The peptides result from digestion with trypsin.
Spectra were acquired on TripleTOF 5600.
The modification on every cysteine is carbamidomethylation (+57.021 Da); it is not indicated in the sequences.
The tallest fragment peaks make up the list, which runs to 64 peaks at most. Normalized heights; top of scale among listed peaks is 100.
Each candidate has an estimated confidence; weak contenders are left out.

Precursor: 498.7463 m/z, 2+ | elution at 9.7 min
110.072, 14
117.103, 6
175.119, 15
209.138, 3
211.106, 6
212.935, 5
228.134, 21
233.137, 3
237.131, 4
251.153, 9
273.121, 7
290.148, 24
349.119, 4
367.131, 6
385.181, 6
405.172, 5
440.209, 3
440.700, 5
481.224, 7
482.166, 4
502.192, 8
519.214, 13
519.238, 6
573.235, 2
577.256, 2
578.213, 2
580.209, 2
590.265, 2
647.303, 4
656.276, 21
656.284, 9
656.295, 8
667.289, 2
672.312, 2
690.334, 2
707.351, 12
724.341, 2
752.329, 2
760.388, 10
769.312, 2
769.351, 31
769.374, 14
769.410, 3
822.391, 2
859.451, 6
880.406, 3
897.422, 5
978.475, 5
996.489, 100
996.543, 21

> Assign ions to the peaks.
110.072 → immonium H
175.119 → y1+
211.106 → b2-NH3+
228.134 → b2+
251.153 → int(LH)
273.121 → y2-NH3+
290.148 → y2+
367.131 → int(HND)
385.181 → y6++
405.172 → y3+
440.209 → y7-H2O++
440.700 → y7-NH3++
482.166 → int(HNDD)
502.192 → y4-NH3+
519.214 → y4+
656.276 → y5+
690.334 → b6-NH3+
707.351 → b6+
752.329 → y6-NH3+
769.351 → y6+
822.391 → b7+
880.406 → y7-NH3+
897.422 → y7+
996.489 → parent+

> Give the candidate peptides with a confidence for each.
{"VQLHNDDR": "99%"}

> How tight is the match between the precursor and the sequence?
-0.4 ppm, based on a calculated m/z of 498.7465.

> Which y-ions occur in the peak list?
y1, y2, y3, y4, y5, y6 and y7.